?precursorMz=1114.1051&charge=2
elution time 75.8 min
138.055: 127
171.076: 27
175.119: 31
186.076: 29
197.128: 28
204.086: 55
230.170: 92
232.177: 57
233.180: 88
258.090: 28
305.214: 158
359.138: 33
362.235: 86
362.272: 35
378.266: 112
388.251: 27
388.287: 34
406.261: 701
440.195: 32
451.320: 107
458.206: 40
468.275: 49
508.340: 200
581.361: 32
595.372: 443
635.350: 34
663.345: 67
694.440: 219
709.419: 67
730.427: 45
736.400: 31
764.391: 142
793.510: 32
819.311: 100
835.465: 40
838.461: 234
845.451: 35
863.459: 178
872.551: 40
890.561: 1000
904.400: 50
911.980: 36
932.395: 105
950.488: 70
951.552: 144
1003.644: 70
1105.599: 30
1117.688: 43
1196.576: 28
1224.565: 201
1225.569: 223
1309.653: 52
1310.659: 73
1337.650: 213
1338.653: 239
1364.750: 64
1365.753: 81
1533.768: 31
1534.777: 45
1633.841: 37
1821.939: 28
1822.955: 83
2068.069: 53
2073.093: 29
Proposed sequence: (tmtpro)-TPC(cam)TVSC(cam)NIPVVSGK(tmtpro) (0.99)
Calculated mass: 2226.1998 Da
Precursor error: -1.8 ppm
Share of listed intensity explained: 74%
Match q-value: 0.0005
From protein: Fibrinogen beta chain (FGB, P02675)
Residues: 225-239
Measured neutral mass: 2226.196 Da
Residues whose order the peaks leave open: P2-C3
Peak annotations: 451.32 y1; 508.34 y2; 595.37 y3; 694.44 y4; 793.51 y5; 890.56 y6; 1003.64 y7; 1117.69 y8; 1364.75 y10; 1821.94 y14; 406.26 b1; 663.35 b3; 764.39 b4; 863.46 b5; 950.49 b6; 1224.57 b8; 1337.65 b9; 1533.77 b11; 872.55 y6-H2O; 845.45 b5-H2O; 378.27 a1; 635.35 a3; 736.40 a4; 835.47 a5; 1196.58 a8; 1309.65 a9; 1105.60 precursor-NH3++; 197.13 int PV; 258.09 int PC(cam); 359.14 int PC(cam)T; 458.21 int PC(cam)TV; 305.21 intact tag; 1225.57 b8 M+1; 1310.66 a9 M+1; 1338.65 b9 M+1; 1365.75 y10 M+1; 1534.78 b11 M+1

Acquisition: This sample is of Homo sapiens origin. The proteins were cleaved with trypsin. These are HCD spectra acquired on Orbitrap Exploris 480.